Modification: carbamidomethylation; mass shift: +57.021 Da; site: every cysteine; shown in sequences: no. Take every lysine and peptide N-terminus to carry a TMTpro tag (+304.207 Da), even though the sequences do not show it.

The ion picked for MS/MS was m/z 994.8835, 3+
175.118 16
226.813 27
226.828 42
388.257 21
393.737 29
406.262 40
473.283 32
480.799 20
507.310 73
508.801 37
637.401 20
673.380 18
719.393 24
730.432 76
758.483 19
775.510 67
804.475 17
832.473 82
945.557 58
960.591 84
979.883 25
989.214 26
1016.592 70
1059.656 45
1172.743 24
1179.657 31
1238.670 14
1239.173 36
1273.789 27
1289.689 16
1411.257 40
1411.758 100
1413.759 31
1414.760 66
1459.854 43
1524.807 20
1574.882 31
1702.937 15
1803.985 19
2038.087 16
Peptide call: TTPS[Formyl]IIAYTQDGETLVGQPAKR 0.85
PTMs: formylation on S4
Chemical formula: C119[13C]14H218N30[15N]4O42
Precursor error: -1.1 ppm
Intensity explained: 68%
Peak assignments: y(1)+ 175.118 | y(4)++ 388.257 | b(1)+ 406.262 | y(6)++ 480.799 | b(2)+ 507.310 | y(9)++ 637.401 | b(4)+ 719.393 | y(11)++ 730.432 | y(4)-NH3+ 758.483 | y(4)+ 775.510 | a(5)+ 804.475 | b(5)+ 832.473 | b(6)+ 945.557 | y(6)+ 960.591 | parent-NH3+++ 989.214 | b(7)+ 1016.592 | y(7)+ 1059.656 | y(8)+ 1172.743 | b(8)+ 1179.657 | y(20)++ 1238.670 | y(20)++ isotope 1239.173 | y(9)+ 1273.789 | y(11)+ 1459.854 | y(12)+ 1574.882 | y(13)+ 1702.937 | y(14)+ 1803.985 | y(16)+ 2038.087

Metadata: Enzymatic digestion was performed using trypsin. Data acquired on Orbitrap Fusion Lumos.